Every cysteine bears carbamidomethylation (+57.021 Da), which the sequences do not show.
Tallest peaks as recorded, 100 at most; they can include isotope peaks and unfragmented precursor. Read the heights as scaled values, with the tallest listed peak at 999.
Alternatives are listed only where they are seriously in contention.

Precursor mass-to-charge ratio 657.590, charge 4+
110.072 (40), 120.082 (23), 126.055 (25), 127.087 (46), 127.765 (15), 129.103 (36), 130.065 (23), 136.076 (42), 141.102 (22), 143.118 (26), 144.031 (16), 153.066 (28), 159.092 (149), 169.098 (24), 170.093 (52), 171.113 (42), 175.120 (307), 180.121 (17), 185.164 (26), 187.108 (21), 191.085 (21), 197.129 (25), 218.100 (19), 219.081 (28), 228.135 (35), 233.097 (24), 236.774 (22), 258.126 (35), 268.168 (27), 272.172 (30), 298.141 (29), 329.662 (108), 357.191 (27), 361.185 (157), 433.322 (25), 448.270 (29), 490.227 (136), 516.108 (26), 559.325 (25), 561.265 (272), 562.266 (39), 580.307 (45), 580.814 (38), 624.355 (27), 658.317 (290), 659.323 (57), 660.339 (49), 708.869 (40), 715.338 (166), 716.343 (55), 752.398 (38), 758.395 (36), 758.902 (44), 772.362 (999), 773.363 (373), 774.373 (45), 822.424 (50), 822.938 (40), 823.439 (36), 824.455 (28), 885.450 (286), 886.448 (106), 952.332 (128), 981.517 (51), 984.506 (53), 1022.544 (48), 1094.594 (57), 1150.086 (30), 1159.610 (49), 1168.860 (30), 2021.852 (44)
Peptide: PPPRPVYTNHWAVQVLGGPAEADR [90%]
Modified residues: none | Monoisotopic mass: 2626.3405 Da | Intensity explained: 73% | Backbone bonds with an ion: 14 of 23 | Species: Homo sapiens | Observed mass: 2626.331 Da
Marked peaks: 175.120 [y1 +R], 361.185 [y3 +AD], 490.227 [y4 +E], 561.265 [y5 +A], 329.662 [y6^2 +P], 715.338 [y7 +G], 772.362 [y8 +G], 885.450 [y9 +L], 984.506 [y10 +V], 448.270 [b4], 1022.544 [b9], 1159.610 [b10 +H], 580.307 [b10^2], 708.869 [b12^2 +WA], 758.395 [b13^2 +V], 822.424 [b14^2 +Q], 141.102 [int PA-CO], 143.118 [int AV-CO], 169.098 [int PA], 171.113 [int AV], 197.129 [int PV], 228.135 [int VQ], 258.126 [int WA], 298.141 [int PAE], 357.191 [int WAV], 110.072 [imm. H], 136.076 [imm. Y], 159.092 [imm. W], 562.266 [y5 M+1], 580.814 [b10^2 M+1], 716.343 [y7 M+1], 758.902 [b13^2 M+1], 773.363 [y8 M+1], 774.373 [y8 M+2], 886.448 [y9 M+1]

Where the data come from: Organism(s): Homo sapiens. Dissociation method: HCD.